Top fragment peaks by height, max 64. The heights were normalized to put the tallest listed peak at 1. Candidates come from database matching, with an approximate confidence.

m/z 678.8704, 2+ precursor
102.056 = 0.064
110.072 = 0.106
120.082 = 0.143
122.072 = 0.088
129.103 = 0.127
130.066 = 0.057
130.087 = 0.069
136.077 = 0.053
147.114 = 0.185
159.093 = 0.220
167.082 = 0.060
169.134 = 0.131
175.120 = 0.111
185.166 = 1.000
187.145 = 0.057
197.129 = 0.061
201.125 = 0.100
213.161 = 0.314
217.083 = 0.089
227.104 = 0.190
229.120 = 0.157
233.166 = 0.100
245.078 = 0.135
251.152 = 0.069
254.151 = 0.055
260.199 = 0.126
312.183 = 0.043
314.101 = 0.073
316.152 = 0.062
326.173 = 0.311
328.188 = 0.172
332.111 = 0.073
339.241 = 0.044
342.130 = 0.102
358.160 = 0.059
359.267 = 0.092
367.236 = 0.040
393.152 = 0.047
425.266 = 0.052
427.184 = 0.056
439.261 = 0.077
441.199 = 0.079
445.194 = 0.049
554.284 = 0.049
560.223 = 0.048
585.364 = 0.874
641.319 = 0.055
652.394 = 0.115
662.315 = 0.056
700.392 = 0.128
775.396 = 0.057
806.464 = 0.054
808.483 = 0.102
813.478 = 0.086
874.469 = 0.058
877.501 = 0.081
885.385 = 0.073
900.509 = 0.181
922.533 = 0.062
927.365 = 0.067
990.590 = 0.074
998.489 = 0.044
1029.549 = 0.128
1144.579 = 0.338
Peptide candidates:
* VLDESLDPEVIK (0.99)
PTMs: none
Monoisotopic mass: 1355.7184 Da
Mass error: +5.8 ppm
Intensity explained: 68%
Bond coverage: 9 of 11
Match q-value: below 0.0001
Order taken from the database: V1-L2, P8-E9
Explained peaks:
102.056 = 0.064 [immonium E]
110.072 = 0.106 [?]
120.082 = 0.143 [?]
122.072 = 0.088 [?]
129.103 = 0.127 [y1-H2O]
130.066 = 0.057 [?]
130.087 = 0.069 [y1-NH3]
136.077 = 0.053 [?]
147.114 = 0.185 [y1]
159.093 = 0.220 [?]
167.082 = 0.060 [?]
169.134 = 0.131 [?]
175.120 = 0.111 [?]
185.166 = 1.000 [a2]
187.145 = 0.057 [?]
197.129 = 0.061 [?]
201.125 = 0.100 [int. SL]
213.161 = 0.314 [b2]
217.083 = 0.089 [int. ES]
227.104 = 0.190 [int. PE]
229.120 = 0.157 [int. LD]
233.166 = 0.100 [?]
245.078 = 0.135 [int. DE]
251.152 = 0.069 [?]
254.151 = 0.055 [?]
260.199 = 0.126 [y2]
312.183 = 0.043 [?]
314.101 = 0.073 [int. DES-H2O]
316.152 = 0.062 [int. SLD]
326.173 = 0.311 [int. LDP]
328.188 = 0.172 [b3]
332.111 = 0.073 [int. DES]
339.241 = 0.044 [?]
342.130 = 0.102 [int. DPE]
358.160 = 0.059 [int. LDE]
359.267 = 0.092 [y3]
367.236 = 0.040 [?]
393.152 = 0.047 [?]
425.266 = 0.052 [?]
427.184 = 0.056 [?]
439.261 = 0.077 [int. PEVI]
441.199 = 0.079 [int. DPEV]
445.194 = 0.049 [int. LDES]
554.284 = 0.049 [?]
560.223 = 0.048 [?]
585.364 = 0.874 [y5]
641.319 = 0.055 [?]
652.394 = 0.115 [?]
662.315 = 0.056 [?]
700.392 = 0.128 [y6]
775.396 = 0.057 [?]
806.464 = 0.054 [?]
808.483 = 0.102 [?]
813.478 = 0.086 [y7]
874.469 = 0.058 [?]
877.501 = 0.081 [?]
885.385 = 0.073 [?]
900.509 = 0.181 [y8]
922.533 = 0.062 [?]
927.365 = 0.067 [?]
990.590 = 0.074 [?]
998.489 = 0.044 [?]
1029.549 = 0.128 [y9]
1144.579 = 0.338 [y10]

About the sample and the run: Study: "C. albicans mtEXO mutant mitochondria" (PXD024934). organism=Candida albicans. Experimental condition: material: isolated mitochondria; extract: FASP trypsin digest. The proteins underwent trypsin digestion. Note that the data were acquired on LTQ Orbitrap Elite with HCD fragmentation.